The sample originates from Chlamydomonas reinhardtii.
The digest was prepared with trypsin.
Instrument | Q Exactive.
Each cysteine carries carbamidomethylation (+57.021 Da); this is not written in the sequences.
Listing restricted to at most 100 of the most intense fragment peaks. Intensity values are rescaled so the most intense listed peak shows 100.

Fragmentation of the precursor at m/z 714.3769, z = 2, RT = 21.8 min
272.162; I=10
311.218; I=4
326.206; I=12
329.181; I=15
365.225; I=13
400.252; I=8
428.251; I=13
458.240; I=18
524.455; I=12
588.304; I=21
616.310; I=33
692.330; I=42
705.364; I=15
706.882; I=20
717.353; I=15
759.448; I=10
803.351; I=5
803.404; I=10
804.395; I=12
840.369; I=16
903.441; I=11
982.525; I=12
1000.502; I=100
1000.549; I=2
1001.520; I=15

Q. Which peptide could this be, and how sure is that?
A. TAVGVPVSTSAGEPR 0.99

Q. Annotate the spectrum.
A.
b3 272.162
b4 329.181
b5 428.251
y4 458.240
y6 616.310
precursor-H2O++ 705.364
y7 717.353
y8 804.395
y9 903.441
y10 1000.502

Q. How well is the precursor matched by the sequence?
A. The error is -1.7 ppm relative to the theoretical m/z of 714.3781.

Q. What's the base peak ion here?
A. That's y10 at m/z 1000.502, in other words the last 10 residues (PVSTSAGEPR), charge 1+.

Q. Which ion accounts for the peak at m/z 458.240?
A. m/z 458.240 is due to y4, that is, the last 4 residues (GEPR), charge 1+.

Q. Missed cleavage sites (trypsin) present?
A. No.